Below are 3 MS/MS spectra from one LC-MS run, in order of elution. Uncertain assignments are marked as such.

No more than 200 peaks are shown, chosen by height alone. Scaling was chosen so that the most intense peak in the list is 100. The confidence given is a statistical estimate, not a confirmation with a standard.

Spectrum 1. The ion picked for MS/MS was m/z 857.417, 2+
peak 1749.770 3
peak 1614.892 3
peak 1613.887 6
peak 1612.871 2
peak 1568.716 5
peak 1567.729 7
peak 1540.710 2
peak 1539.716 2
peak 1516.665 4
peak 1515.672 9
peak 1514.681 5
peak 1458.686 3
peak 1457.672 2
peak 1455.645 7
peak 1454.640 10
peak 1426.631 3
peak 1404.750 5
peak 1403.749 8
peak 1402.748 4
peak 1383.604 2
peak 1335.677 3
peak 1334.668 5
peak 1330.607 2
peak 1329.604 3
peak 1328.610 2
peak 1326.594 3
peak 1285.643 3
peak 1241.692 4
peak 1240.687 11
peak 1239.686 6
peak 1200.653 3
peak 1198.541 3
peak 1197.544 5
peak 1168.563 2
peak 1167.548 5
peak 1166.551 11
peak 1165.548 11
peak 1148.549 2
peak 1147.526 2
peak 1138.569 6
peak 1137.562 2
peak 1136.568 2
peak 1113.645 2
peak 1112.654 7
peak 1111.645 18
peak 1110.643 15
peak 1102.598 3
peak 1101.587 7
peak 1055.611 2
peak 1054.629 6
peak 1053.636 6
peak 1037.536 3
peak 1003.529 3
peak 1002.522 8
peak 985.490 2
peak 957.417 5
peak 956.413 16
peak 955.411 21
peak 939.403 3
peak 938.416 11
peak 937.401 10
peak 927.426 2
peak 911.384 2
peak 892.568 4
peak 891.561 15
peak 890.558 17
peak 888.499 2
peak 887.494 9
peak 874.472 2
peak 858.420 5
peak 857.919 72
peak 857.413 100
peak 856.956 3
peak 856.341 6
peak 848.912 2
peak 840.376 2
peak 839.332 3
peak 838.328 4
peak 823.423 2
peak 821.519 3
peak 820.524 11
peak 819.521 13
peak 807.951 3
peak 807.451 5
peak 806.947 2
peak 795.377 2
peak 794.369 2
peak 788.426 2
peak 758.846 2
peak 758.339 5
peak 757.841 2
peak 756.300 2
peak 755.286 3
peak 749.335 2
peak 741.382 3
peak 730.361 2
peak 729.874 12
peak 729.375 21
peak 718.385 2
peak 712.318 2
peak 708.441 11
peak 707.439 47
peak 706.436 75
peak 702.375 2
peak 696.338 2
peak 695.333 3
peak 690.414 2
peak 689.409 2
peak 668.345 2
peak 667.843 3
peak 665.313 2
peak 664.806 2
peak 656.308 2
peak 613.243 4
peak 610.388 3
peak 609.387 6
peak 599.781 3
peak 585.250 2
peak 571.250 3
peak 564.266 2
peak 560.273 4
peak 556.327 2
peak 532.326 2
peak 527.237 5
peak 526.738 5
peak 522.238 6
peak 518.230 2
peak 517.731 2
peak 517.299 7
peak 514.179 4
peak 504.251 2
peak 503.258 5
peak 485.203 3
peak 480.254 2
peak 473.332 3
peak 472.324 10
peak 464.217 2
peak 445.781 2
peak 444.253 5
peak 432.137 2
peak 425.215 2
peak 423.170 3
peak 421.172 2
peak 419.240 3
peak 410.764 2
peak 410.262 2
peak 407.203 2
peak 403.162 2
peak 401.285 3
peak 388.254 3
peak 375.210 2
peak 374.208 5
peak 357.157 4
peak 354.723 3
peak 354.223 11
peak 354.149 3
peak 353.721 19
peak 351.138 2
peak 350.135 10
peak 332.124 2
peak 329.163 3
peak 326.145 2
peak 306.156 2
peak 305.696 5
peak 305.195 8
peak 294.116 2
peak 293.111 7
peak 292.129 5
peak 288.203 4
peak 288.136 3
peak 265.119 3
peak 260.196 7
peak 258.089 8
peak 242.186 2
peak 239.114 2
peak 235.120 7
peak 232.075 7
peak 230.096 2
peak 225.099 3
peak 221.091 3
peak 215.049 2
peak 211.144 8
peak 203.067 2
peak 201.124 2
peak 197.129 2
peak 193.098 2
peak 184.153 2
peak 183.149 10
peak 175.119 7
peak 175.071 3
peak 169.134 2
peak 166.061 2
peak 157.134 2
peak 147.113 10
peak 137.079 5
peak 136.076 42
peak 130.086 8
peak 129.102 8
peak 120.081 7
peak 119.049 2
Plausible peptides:
1. C[Pyro-carbamidomethyl]LPC[Carbamidomethyl]VVDVRDEGAIK | 75%
2. something else | 25%
Peak assignments: y1 +K 147.113 | y2 +I 260.196 | y4 +GA 388.254 | y5 +E 517.299 | y7 +RD 788.426 | y8 +V 887.494 | y8(2+) 444.253 | y9 +D 1002.522 | y10 +V 1101.587 | y11 +V 1200.653 | y13(2+) +PC[Carbamidomethyl] 729.375 | b3 +C[Pyro-carbamidomethyl]LP 354.149 | b4 +C[Carbamidomethyl] 514.179 | b5 +V 613.243 | b6 +V 712.318 | b10 1197.544 | b11 +E 1326.594 | b12 +G 1383.604 | b13 +A 1454.640 | b14 +I 1567.729 | y1-H2O 129.102 | y1-NH3 130.086 | y2-H2O 242.186 | y9-NH3 985.490 | a5 585.250 | precursor-NH3(2+) 848.912 | precursor(2+) 857.413 | y13(2+) isotope 729.874 | precursor(2+) isotope 857.919 | precursor(2+) 2nd isotope 858.420 | y8 isotope 888.499 | y9 isotope 1003.529 | y10 isotope 1102.598 | b10 isotope 1198.541 | b13 isotope 1455.645

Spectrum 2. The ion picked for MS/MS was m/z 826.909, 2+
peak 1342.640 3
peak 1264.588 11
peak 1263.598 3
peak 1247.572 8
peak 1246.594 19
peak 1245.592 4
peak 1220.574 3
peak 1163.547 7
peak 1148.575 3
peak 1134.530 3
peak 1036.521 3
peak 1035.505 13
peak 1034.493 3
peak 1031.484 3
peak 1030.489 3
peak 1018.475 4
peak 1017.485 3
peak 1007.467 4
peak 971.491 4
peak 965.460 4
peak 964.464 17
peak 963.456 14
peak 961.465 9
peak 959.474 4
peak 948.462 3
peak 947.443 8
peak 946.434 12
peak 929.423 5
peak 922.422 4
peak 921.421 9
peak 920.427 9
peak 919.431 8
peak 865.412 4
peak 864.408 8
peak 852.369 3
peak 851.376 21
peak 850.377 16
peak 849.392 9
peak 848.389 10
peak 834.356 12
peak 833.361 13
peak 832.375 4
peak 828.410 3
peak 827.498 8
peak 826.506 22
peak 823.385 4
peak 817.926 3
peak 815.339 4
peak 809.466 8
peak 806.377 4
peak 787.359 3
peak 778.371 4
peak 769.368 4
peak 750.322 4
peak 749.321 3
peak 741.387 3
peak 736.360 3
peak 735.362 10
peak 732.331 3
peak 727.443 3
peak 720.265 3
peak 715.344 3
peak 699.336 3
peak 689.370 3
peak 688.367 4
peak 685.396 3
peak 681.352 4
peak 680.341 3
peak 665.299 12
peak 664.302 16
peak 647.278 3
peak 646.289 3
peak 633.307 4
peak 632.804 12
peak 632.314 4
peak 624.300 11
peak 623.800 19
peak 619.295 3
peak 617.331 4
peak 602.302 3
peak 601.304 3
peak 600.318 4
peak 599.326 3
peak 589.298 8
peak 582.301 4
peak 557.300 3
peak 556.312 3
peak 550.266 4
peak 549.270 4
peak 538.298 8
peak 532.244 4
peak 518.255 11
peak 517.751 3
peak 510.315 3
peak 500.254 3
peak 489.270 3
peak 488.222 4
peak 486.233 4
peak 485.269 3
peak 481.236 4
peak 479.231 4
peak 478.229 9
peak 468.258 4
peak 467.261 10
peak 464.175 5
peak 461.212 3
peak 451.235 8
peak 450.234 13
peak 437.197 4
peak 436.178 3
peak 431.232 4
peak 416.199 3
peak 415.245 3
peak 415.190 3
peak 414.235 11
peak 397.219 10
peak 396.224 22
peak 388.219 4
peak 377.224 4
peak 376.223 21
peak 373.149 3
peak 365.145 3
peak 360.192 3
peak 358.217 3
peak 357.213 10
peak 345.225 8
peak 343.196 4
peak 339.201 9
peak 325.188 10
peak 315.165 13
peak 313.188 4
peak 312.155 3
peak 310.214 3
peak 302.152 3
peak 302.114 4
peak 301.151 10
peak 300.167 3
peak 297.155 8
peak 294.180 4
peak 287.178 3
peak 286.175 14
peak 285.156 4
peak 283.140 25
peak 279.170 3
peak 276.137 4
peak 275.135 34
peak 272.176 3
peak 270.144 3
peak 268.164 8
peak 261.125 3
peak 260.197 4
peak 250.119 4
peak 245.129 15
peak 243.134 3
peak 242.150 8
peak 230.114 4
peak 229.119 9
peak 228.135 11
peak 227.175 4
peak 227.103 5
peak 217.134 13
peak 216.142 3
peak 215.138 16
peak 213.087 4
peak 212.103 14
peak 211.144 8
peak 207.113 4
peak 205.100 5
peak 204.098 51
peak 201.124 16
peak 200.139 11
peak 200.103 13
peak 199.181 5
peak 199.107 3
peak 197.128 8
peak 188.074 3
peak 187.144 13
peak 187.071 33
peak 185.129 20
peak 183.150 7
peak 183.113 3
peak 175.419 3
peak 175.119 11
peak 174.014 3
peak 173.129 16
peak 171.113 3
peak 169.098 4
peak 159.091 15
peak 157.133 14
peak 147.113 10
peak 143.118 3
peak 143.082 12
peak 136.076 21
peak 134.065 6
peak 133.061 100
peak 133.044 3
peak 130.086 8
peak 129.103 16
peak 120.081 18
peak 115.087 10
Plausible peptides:
1. LSNYADWIAQTIAAN at M+2 | 90%
2. LSNYADWIAQ[Deamidated]TIAAN at M+1 | 10%
The 1 Da shift has two readings: isotope or deamidation.
Modified residues: none
Order not shown by the fragments: L1-S2
Peak assignments (first sequence): y1 +N 133.061 | y2 +A 204.098 | y3 +A 275.135 | y4 +I 388.219 | y5 +T 489.270 | y6 +Q 617.331 | y7 +A 688.367 | b2 +LS 201.124 | b3 +N 315.165 | b4 +Y 478.229 | b5 +A 549.270 | b6 +D 664.302 | b7 +W 850.377 | b8 +I 963.456 | b9 +A 1034.493 | b11 +QT 1263.598 | y2-NH3 187.071 | y6-H2O 599.326 | b2-H2O 183.113 | b3-H2O 297.155 | b4-NH3 461.212 | b5-NH3 532.244 | b6-H2O 646.289 | b6-NH3 647.278 | b7-H2O 832.375 | b7-NH3 833.361 | b8-NH3 946.434 | b9-NH3 1017.485 | b11-H2O 1245.592 | b11-NH3 1246.594 | a2 173.129 | a4 450.234 | int. TIA-H2O 268.164 | int. AQT-H2O 283.140 | int. TIA 286.175 | int. AQT 301.151 | int. IAQ 313.188 | int. QTI-H2O 325.188 | int. QTI 343.196 | int. TIAA 357.213 | int. SNY 365.145 | int. ADW 373.149 | int. IAQT 414.235 | int. NYAD 464.175 | int. ADWI 486.233 | immonium Y 136.076 | immonium W 159.091 | y1 isotope 134.065 | y2-NH3 isotope 188.074 | y2 isotope 205.100 | y3 isotope 276.137 | int. TIA isotope 287.178 | int. AQT isotope 302.152 | int. TIAA isotope 358.217 | a4 isotope 451.235 | b4 isotope 479.231 | y7 isotope 689.370 | b7 isotope 851.376 | b8-NH3 isotope 947.443 | b8 isotope 964.464 | b8 2nd isotope 965.460 | b9 isotope 1035.505

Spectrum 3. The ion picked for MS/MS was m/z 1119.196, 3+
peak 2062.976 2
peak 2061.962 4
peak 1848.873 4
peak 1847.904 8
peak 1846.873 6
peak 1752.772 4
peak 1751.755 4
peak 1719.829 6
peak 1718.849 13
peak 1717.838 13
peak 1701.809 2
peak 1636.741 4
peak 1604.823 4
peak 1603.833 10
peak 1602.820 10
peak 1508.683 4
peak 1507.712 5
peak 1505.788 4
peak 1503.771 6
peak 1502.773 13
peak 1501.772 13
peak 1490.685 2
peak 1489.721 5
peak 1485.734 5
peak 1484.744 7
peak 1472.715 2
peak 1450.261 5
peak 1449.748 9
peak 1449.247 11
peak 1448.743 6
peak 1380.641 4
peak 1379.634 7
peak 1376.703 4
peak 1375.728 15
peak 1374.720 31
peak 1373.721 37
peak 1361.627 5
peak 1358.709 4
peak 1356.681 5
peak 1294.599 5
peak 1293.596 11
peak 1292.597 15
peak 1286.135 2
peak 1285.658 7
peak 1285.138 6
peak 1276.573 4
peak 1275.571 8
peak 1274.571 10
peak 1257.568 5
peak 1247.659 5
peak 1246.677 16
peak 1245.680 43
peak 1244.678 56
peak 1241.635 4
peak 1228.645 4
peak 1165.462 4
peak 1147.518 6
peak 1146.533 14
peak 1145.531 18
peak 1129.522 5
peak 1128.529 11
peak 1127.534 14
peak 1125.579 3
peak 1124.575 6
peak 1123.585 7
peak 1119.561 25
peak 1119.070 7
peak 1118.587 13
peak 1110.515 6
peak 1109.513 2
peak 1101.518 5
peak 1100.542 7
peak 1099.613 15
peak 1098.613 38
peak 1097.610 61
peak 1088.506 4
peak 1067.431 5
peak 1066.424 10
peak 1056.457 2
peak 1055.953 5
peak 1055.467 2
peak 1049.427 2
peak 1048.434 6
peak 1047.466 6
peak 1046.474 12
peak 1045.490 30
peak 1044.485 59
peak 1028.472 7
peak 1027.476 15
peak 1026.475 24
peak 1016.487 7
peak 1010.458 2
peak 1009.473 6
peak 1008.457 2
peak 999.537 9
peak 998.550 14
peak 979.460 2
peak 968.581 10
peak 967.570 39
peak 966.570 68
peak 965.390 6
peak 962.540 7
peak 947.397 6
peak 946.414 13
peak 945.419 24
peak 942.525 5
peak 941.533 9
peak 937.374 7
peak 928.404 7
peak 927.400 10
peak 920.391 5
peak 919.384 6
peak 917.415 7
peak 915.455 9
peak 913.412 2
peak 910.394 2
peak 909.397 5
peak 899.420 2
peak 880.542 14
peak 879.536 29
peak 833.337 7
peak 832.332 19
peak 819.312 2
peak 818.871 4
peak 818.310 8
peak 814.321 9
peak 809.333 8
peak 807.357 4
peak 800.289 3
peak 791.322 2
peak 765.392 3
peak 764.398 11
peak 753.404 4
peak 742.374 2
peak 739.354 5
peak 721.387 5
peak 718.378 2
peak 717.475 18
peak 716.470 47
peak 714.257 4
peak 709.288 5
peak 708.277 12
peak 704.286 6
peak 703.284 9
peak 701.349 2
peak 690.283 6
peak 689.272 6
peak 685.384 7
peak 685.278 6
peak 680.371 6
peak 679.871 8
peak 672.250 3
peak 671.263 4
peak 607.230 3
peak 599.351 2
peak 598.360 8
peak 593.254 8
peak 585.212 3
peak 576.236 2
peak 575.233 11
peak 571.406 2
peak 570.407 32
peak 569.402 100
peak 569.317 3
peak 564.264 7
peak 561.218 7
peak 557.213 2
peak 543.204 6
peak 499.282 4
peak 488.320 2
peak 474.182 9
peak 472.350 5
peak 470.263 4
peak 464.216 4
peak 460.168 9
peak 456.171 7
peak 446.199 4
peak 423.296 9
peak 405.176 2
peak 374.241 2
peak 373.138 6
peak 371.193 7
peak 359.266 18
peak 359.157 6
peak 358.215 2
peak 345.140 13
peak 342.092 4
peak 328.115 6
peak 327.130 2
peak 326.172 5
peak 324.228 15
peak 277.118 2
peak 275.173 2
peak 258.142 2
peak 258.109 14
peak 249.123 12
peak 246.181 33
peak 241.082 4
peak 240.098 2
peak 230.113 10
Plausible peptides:
1. EDDSKQELVTFSQEDTQEFMSYFPLIVK at M+2 | 85%
2. EDDSKQELVTFSQ[Deamidated]EDTQEFMSYFPLIVK at M+1 | 10%
The 1 Da shift has two readings: isotope or deamidation.
Modified residues: none
Taxon: Psylliodes chrysocephalus
Order not shown by the fragments: E1-K5, V27-K28
Peak assignments (first sequence): y2 +VK 246.181 | y3 +I 359.266 | y4 +L 472.350 | y5 +P 569.402 | y6 +F 716.470 | y7 +Y 879.536 | y8 +S 966.570 | y9 +M 1097.610 | y10 +F 1244.678 | y11 +E 1373.721 | y12 +Q 1501.772 | y13 +T 1602.820 | y14 +D 1717.838 | y15 +E 1846.873 | y17 +SQ 2061.962 | b5 575.233 | b6 +Q 703.284 | b7 +E 832.332 | b8 +L 945.419 | b9 +V 1044.485 | b10 +T 1145.531 | b11 +F 1292.597 | b12 +S 1379.634 | b13 +Q 1507.712 | b14 +E 1636.741 | b14(2+) 818.871 | b15 +D 1751.755 | b18(2+) +TQE 1055.467 | y11-NH3 1356.681 | y12-NH3 1484.744 | y16-NH3(2+) 979.460 | b3-H2O 342.092 | b5-H2O 557.213 | b6-H2O 685.278 | b7-H2O 814.321 | b8-H2O 927.400 | b9-H2O 1026.475 | b10-H2O 1127.534 | b10-H2O(2+) 564.264 | b12-H2O 1361.627 | b13-NH3 1490.685 | a9 1016.487 | int. TQ 230.113 | int. QE-H2O 240.098 | int. TF 249.123 | int. QE 258.109 | int. EF 277.118 | int. PLI 324.228 | int. SQE-H2O 327.130 | int. SQE 345.140 | int. FPL 358.215 | int. TQE 359.157 | int. QEL 371.193 | int. QED 373.138 | int. QEF 405.176 | int. PLIV 423.296 | int. SQED 460.168 | int. TFSQ 464.216 | int. QELV 470.263 | int. QEDT 474.182 | y5 isotope 570.407 | y5 2nd isotope 571.406 | b5 isotope 576.236 | b6 isotope 704.286 | y6 isotope 717.475 | b7 isotope 833.337 | y7 isotope 880.542 | b8-H2O isotope 928.404 | y8 isotope 967.570 | y8 2nd isotope 968.581 | b9-H2O isotope 1027.476 | b9-H2O 2nd isotope 1028.472 | b9 isotope 1045.490 | y9 isotope 1098.613 | y9 2nd isotope 1099.613 | b10-H2O isotope 1128.529 | b10 isotope 1146.533 | y10 isotope 1245.680 | y10 2nd isotope 1246.677 | b11 isotope 1293.596 | b11 2nd isotope 1294.599 | y11 isotope 1374.720 | y11 2nd isotope 1375.728 | b12 isotope 1380.641 | y12 isotope 1502.773 | y12 2nd isotope 1503.771 | y13 isotope 1603.833 | y14 isotope 1718.849 | b15 isotope 1752.772 | y17 isotope 2062.976

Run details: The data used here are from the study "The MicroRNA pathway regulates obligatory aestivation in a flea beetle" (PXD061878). This sample is of Psylliodes chrysocephalus origin. Recorded for this sample: material: whole body, adult females (pool of 4). Protein cleavage by trypsin. Instrument = Q Exactive; fragmentation = HCD.